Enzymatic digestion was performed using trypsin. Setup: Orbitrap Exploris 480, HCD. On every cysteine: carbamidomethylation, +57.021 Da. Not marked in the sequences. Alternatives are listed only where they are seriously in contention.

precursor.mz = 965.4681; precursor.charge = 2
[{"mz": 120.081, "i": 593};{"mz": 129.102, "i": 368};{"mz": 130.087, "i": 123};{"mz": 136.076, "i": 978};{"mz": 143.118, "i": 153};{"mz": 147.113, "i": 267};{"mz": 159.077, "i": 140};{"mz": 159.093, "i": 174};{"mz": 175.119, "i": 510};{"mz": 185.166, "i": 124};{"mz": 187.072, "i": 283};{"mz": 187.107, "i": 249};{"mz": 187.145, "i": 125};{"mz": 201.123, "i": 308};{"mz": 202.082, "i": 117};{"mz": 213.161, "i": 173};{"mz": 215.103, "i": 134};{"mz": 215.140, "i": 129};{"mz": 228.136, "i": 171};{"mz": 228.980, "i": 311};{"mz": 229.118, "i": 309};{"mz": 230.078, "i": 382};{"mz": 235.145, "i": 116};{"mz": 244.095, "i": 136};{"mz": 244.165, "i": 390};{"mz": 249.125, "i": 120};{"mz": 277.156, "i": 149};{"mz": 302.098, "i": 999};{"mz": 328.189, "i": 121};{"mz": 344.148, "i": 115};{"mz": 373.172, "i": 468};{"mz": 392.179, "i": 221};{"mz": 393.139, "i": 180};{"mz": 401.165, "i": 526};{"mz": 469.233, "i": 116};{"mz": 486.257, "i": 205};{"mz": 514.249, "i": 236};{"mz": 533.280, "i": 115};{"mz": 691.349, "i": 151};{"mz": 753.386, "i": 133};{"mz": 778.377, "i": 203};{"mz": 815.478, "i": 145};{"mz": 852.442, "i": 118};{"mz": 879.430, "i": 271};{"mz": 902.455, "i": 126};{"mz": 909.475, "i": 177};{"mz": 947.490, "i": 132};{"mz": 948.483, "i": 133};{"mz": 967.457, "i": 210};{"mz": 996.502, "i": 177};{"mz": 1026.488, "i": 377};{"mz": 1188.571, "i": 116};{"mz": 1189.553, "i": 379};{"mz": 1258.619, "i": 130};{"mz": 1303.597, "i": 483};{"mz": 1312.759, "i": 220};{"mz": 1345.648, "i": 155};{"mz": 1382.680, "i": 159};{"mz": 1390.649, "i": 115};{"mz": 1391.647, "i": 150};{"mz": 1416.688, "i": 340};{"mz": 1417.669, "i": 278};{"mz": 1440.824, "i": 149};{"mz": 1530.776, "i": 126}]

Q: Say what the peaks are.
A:
147.11  y1 +K
244.17  y2 +P
533.28  y5 +TGM
691.35  y7 +GT
778.38  y8 +S
879.43  y9 +T
1026.49  y10 +F
1189.55  y11 +Y
1303.60  y12 +N
1416.69  y13 +I
187.07  b2 +GE
302.10  b3 +D
401.17  b4 +V
514.25  b5 +I
129.10  y1-H2O
130.09  y1-NH3
159.08  a2
373.17  a4
486.26  a5
185.17  internal VI-CO
187.11  internal DV-CO
213.16  internal VI
215.10  internal DV
228.14  internal IN
249.13  internal FT
328.19  internal DVI
344.15  internal EDV
120.08  imm F
136.08  imm Y

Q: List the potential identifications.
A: GEDVIINYFTSGTTGMPK - 99%

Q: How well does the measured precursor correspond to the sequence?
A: Computed m/z 965.4668, giving +1.4 ppm error.

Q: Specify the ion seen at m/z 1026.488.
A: The identity of the m/z 1026.488 peak is y10: the last 10 residues (FTSGTTGMPK), charge 1+.

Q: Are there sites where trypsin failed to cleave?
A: No missed sites.